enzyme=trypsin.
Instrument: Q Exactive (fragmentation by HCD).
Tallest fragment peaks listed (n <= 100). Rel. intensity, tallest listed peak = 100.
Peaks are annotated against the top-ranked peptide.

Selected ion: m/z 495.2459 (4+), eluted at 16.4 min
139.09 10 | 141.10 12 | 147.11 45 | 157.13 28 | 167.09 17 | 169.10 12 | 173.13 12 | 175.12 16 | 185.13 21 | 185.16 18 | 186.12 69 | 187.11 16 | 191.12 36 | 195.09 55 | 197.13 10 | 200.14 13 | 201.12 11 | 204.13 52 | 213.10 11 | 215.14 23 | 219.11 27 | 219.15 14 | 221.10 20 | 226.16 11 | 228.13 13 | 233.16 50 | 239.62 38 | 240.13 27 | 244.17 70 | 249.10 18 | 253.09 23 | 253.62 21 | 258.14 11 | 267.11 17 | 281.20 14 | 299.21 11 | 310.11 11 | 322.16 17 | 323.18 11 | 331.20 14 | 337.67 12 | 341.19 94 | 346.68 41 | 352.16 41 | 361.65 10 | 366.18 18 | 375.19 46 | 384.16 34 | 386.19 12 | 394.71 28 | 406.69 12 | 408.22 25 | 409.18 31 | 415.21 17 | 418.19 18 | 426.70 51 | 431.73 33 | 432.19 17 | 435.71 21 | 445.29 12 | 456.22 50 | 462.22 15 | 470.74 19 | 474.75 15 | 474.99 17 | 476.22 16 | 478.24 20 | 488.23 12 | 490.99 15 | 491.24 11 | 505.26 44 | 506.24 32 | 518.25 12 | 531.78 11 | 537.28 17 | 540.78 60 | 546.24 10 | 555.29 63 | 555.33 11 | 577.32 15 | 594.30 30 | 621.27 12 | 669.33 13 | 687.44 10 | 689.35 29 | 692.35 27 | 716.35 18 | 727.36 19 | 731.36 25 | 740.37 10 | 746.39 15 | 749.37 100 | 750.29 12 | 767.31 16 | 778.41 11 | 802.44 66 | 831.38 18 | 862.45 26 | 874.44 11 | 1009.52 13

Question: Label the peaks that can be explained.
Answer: 147.11 = y1, 186.12 = y2-H2O, 187.11 = y2-NH3, 204.13 = y2, 240.13 = b2-H2O, 253.62 = b4-H2O^2, 258.14 = b2, 310.11 = int(DHG), 323.18 = y3-H2O, 337.67 = y6-H2O^2, 341.19 = y3, 346.68 = y6^2, 352.16 = int(HVD), 366.18 = y7-H2O^2, 375.19 = y7^2, 384.16 = b6-H2O^2, 409.18 = int(GHVD), 431.73 = y8^2, 456.22 = y4, 476.22 = b8-H2O^2, 505.26 = y9^2, 506.24 = b4-H2O, 531.78 = y10-H2O^2, 537.28 = y5-H2O, 540.78 = y10^2, 555.29 = y5, 692.35 = y6, 731.36 = y7-H2O, 749.37 = y7, 767.31 = b6-H2O, 862.45 = y8, 1009.52 = y9

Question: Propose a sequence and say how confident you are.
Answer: {"EKEHM(+15.99)NLAFIGHVDHGK": "almost certain"}

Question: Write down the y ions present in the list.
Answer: y1, y2, y3, y4, y5, y6, y7, y8, y9 and y10.

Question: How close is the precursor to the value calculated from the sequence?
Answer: The theoretical m/z is 495.2454, which gives an error of +0.9 ppm.